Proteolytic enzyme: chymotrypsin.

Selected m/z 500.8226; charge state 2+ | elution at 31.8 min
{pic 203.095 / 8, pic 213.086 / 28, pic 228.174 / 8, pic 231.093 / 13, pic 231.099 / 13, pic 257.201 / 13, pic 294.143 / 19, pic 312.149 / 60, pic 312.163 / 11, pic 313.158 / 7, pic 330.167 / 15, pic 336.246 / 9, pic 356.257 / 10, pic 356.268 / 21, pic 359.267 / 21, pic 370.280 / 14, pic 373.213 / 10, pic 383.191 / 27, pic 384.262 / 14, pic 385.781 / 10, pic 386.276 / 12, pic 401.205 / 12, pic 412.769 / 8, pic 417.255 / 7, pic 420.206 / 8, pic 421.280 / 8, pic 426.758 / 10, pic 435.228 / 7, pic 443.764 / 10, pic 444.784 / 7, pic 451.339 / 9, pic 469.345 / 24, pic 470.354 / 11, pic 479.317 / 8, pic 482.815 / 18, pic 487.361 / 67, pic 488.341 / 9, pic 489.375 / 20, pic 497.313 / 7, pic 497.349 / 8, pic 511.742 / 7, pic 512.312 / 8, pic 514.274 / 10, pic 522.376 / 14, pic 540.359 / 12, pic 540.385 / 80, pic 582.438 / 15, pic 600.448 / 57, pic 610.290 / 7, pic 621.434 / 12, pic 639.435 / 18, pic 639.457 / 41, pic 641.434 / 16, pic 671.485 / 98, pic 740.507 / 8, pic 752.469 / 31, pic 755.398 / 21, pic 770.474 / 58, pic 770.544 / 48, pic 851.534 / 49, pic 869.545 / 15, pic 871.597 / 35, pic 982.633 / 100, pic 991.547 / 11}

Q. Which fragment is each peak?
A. 359.267 -> y3 | 487.361 -> y4 | 600.448 -> y5 | 671.485 -> y6 | 336.246 -> y6++ | 770.544 -> y7 | 385.781 -> y7++ | 871.597 -> y8 | 231.099 -> b2 | 330.167 -> b3 | 401.205 -> b4 | 770.474 -> b7 | 869.545 -> b8 | 213.086 -> b2-H2O | 383.191 -> b4-H2O | 752.469 -> b7-H2O | 851.534 -> b8-H2O | 426.758 -> b8-NH3++ | 228.174 -> internal KV | 257.201 -> internal KK | 356.268 -> internal KKV | 370.280 -> internal IKK

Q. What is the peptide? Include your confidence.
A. ETVAIKKVL (prob. 0.99)

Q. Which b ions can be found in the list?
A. b2, b3, b4, b7 and b8.